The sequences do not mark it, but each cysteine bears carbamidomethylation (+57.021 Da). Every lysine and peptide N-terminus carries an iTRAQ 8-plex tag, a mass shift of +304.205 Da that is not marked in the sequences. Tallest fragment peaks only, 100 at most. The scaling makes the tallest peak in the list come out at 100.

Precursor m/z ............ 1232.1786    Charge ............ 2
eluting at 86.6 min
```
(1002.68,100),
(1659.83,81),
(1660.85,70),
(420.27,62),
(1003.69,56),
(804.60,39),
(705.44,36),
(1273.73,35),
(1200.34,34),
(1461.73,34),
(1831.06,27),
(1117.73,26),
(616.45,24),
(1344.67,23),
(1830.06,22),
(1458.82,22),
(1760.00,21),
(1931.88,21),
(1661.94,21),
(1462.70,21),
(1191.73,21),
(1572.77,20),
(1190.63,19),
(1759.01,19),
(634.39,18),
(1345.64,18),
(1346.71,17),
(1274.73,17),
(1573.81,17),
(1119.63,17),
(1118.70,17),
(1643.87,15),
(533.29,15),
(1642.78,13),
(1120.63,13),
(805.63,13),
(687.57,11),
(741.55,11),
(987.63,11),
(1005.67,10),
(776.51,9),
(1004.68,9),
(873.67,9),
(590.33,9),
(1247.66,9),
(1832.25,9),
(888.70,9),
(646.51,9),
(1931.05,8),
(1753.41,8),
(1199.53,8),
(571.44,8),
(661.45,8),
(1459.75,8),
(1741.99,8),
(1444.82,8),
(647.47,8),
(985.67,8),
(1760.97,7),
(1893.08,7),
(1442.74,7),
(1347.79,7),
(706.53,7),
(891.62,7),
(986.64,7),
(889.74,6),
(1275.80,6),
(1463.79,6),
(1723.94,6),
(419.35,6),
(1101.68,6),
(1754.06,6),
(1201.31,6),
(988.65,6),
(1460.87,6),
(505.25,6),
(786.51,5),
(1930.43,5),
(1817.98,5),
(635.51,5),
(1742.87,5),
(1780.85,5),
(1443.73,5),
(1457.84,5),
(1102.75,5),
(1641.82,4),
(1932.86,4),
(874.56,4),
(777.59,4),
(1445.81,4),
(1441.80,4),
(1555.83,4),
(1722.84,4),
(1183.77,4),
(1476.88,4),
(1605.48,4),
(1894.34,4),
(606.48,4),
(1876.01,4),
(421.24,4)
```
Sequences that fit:
  DLTAVSNNAGVDNFGLGLLLR: 0.99
Protein match: Succinyl-CoA:3-ketoacid coenzyme A transferase 1, mitochondrial (Oxct1, B2GV06)
Precursor neutral mass: 2462.343 Da
Peak labels:
1002.68: y9
1659.83: y16
1660.85: y16+i
420.27: b1
1003.69: y9+i
804.60: b5
705.44: b4
1273.73: y12
1461.73: b12
1831.06: y18+i
1117.73: y10
616.45: b3-H2O
1344.67: y13
1830.06: y18
1458.82: y14
1760.00: y17+i
1462.70: b12+i
1572.77: y15
1190.63: b9
1759.01: y17
634.39: b3
1345.64: y13+i
1274.73: y12+i
1573.81: y15+i
1119.63: b8
1118.70: y10+i
1643.87: y16-NH3+i
533.29: b2
1642.78: y16-NH3
1120.63: b8+i
805.63: b5+i
741.55: y7
987.63: b7-H2O
1005.67: b7
776.51: a5
1247.66: b10
888.70: y8
1931.05: y19
571.44: y5
1459.75: y14+i
1741.99: y17-NH3
1444.82: b12-NH3
985.67: y9-NH3
1893.08: b16
706.53: b4+i
891.62: b6
889.74: y8+i
1101.68: b8-H2O
505.25: a2
786.51: b5-H2O
635.51: b3+i
1742.87: y17-NH3+i
1102.75: b8-H2O+i
1641.82: y16-H2O
1445.81: b12-NH3+i
1441.80: y14-NH3
1555.83: y15-NH3
1722.84: b14
606.48: a3
1876.01: b16-NH3
421.24: b1+i

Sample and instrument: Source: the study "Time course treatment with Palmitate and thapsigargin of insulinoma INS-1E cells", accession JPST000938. The sample was sourced from Rattus rattus. Digestion enzyme: trypsin. Run on LTQ Orbitrap Velos, fragmented with CID. The fragment scans are low resolution (about ±0.5 m/z).